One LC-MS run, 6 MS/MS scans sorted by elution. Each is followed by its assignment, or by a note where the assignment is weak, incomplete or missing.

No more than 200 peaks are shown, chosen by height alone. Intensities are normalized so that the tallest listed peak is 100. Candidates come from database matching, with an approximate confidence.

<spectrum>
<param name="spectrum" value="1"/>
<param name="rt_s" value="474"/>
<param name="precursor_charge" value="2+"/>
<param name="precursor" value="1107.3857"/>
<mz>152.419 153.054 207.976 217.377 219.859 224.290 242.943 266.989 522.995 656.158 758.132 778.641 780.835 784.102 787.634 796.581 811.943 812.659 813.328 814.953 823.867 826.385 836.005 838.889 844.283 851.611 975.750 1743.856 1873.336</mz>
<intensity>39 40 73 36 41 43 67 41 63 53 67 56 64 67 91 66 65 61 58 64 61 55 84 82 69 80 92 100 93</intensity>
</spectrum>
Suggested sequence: unknown

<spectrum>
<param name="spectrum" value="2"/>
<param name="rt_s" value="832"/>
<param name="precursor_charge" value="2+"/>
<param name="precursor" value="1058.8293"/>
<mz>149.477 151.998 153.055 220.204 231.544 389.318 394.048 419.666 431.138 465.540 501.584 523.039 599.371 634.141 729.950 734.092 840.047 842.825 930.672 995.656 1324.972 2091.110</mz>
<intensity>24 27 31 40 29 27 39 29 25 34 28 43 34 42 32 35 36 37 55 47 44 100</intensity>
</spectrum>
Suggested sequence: not identified

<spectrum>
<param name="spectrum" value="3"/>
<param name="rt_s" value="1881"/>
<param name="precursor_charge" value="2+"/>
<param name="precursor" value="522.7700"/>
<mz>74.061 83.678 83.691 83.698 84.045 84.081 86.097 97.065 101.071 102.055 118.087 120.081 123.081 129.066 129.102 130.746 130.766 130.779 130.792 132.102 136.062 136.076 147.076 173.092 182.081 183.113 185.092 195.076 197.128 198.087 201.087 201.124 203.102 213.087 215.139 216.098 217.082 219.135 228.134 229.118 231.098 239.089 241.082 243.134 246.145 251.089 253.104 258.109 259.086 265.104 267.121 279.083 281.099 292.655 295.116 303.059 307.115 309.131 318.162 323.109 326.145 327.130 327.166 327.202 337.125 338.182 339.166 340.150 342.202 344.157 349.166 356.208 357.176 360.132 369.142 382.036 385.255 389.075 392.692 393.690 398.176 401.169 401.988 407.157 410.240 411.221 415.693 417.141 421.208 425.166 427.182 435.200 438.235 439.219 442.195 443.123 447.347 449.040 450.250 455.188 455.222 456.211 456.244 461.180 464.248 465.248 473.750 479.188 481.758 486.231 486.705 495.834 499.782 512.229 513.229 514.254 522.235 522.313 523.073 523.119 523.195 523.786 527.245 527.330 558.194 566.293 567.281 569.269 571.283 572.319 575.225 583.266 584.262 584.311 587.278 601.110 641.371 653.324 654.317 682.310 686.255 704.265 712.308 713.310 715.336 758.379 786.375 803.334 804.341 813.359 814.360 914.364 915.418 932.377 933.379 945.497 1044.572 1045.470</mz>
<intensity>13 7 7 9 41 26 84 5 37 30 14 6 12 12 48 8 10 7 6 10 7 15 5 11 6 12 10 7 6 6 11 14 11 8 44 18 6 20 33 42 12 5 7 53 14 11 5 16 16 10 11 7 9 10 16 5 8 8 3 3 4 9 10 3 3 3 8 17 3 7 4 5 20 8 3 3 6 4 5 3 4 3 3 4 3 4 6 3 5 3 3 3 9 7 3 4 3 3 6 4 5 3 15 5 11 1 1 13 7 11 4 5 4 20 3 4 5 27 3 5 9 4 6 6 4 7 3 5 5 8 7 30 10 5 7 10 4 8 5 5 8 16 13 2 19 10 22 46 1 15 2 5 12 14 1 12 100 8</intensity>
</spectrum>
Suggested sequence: QEVVQSQQV
Confidence: 98%
Explained peaks: 84.045 = imm E-H2O, 101.071 = a1, 102.055 = imm E, 118.087 = y1, 228.134 = y2-H2O, 229.118 = y2-NH3, 241.082 = b2-NH3, 246.145 = y2, 258.109 = b2, 339.166 = b3-H2O, 340.150 = b3-NH3, 357.176 = b3, 438.235 = b4-H2O, 439.219 = b4-NH3, 456.244 = b4, 514.254 = prec-NH3++, 566.293 = b5-H2O, 567.281 = b5-NH3, 571.283 = y5-H2O, 584.311 = b5, 653.324 = b6-H2O, 654.317 = b6-NH3

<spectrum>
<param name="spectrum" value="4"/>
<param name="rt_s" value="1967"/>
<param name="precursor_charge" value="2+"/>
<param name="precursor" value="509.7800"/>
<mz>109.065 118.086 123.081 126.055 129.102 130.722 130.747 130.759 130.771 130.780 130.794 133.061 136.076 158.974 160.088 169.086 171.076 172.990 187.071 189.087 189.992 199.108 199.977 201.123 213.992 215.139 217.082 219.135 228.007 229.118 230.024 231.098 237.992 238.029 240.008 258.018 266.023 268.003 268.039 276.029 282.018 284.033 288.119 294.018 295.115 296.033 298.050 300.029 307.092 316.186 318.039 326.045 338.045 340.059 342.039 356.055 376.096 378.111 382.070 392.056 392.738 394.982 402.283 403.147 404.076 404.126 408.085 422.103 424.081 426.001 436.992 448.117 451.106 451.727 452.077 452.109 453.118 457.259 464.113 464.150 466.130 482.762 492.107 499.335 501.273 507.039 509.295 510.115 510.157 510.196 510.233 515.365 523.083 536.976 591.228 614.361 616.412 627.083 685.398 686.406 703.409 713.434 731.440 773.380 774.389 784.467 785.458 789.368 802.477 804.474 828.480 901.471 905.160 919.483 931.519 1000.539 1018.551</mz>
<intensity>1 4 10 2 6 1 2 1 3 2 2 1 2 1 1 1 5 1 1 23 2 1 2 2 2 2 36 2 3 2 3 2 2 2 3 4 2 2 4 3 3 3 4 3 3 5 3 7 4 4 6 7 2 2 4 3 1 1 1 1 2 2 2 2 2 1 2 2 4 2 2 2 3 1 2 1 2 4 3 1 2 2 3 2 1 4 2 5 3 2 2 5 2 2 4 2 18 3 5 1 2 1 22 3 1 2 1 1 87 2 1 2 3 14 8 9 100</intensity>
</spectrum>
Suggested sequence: SEADTLRKV
Confidence: 99%
Explained peaks: 118.086 = y1, 187.071 = internal-AD, 189.087 = a2, 215.139 = internal-TL, 217.082 = b2, 288.119 = b3, 392.738 = y7-H2O++, 402.283 = y3, 403.147 = b4, 457.259 = y8-H2O++, 499.335 = internal-TLRK, 515.365 = y4, 616.412 = y5, 713.434 = y6-H2O, 731.440 = y6, 773.380 = b7, 774.389 = b7 isotope, 784.467 = y7-H2O, 785.458 = y7-NH3, 802.477 = y7, 901.471 = b8, 931.519 = y8, 1018.551 = prec

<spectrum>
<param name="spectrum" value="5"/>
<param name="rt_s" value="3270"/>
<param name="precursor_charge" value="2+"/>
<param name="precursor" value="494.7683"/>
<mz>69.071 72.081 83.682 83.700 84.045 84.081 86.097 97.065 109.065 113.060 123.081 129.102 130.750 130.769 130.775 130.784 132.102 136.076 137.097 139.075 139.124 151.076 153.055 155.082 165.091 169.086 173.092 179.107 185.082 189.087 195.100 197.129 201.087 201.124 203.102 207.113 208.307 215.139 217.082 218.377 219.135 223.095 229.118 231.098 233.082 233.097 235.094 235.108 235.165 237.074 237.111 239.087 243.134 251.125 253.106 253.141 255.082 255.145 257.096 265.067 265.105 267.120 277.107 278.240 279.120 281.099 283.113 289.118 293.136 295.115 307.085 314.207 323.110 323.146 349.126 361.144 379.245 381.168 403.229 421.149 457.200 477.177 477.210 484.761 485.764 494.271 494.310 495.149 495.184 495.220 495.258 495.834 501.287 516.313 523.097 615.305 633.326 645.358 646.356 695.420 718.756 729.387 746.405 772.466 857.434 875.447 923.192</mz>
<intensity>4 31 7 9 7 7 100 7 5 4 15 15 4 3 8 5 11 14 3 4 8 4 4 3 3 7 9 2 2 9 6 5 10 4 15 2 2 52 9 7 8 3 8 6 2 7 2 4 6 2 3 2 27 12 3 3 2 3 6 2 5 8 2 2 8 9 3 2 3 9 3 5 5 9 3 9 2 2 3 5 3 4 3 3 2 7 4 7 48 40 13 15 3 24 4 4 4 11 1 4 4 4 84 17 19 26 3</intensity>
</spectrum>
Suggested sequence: IETELRDI
Confidence: 98%
Explained peaks: 84.045 = imm E-H2O, 86.097 = imm L/I, 132.102 = y1, 203.102 = internal-ET-CO, 215.139 = a2, 229.118 = y2-H2O, 231.098 = internal-ET, 243.134 = b2, 403.229 = y3, 516.313 = y4, 645.358 = y5, 646.356 = y5 isotope, 746.405 = y6, 857.434 = b7, 875.447 = y7

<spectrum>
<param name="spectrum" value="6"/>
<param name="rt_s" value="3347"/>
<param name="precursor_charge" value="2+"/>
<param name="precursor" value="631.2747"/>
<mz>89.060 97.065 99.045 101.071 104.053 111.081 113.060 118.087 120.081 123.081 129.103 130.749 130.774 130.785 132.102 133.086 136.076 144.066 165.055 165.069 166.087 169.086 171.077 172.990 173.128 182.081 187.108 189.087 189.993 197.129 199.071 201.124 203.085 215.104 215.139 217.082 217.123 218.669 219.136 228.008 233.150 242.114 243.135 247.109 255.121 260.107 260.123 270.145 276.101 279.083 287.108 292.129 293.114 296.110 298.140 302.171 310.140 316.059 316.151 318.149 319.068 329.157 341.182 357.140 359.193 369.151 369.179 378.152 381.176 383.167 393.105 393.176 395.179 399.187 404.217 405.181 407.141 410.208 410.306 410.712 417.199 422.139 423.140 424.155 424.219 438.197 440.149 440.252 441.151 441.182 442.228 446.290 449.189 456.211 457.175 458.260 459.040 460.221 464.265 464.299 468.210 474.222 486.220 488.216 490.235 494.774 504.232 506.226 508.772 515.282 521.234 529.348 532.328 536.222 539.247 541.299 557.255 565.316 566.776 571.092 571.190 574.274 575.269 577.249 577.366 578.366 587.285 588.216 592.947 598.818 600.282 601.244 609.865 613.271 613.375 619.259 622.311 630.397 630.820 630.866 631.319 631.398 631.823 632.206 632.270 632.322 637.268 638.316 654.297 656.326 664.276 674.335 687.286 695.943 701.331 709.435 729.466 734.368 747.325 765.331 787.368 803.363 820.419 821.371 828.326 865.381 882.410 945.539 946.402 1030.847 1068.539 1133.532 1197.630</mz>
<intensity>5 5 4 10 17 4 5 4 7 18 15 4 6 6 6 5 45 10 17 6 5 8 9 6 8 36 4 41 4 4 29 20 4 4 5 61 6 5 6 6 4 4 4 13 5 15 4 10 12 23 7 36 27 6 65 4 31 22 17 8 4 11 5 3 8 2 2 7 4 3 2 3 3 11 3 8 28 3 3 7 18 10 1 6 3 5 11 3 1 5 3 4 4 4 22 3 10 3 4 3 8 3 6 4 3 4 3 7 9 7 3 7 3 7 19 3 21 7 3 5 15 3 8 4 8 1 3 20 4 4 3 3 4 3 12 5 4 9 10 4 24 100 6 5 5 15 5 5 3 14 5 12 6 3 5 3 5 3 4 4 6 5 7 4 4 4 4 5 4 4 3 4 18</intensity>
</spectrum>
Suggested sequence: DTVTSAVMM[Oxidation]QY
Confidence: 60%
Also possible: DTVTSAVM[Oxidation]MQY (prob. 40%)
Too few site-determining ions to place the modification firmly.
Explained peaks (first sequence): 101.071 = imm Q, 104.053 = imm M, 136.076 = imm Y, 173.128 = internal-TV-CO, 182.081 = y1, 189.087 = a2, 199.071 = b2-H2O, 201.124 = internal-TV, 217.082 = b2, 242.114 = internal-TSA-H2O, 260.123 = internal-TSA, 276.101 = internal-M[Oxidation]Q, 279.083 = internal-MM[Oxidation], 292.129 = y2-H2O, 293.114 = y2-NH3, 298.140 = b3-H2O, 302.171 = internal-TVT, 310.140 = y2, 316.151 = b3, 359.193 = internal-VTSA, 378.152 = internal-VMM[Oxidation], 393.176 = y3-CH4SO, 399.187 = b4-H2O, 407.141 = internal-MM[Oxidation]Q, 417.199 = b4, 440.149 = y3-NH3, 441.151 = y3-NH3 isotope, 449.189 = internal-AVMM[Oxidation], 457.175 = y3, 486.220 = b5-H2O, 504.232 = b5, 557.255 = b6-H2O, 571.190 = y4-NH3, 575.269 = b6, 588.216 = y4, 656.326 = b7-H2O, 674.335 = b7, 687.286 = y5, 787.368 = b8-H2O, 828.326 = y7-NH3, 946.402 = y8

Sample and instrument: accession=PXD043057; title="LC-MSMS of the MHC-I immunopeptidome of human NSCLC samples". Sample: Homo sapiens. Recorded for this sample: material: lung tumor tissue; clinical group: non-small cell lung carcinoma; extract: MHC class I immunoprecipitation (W6/32), eluted peptides. No protease digestion was performed before the peptides were measured. Acquisition instrument: orbitrap.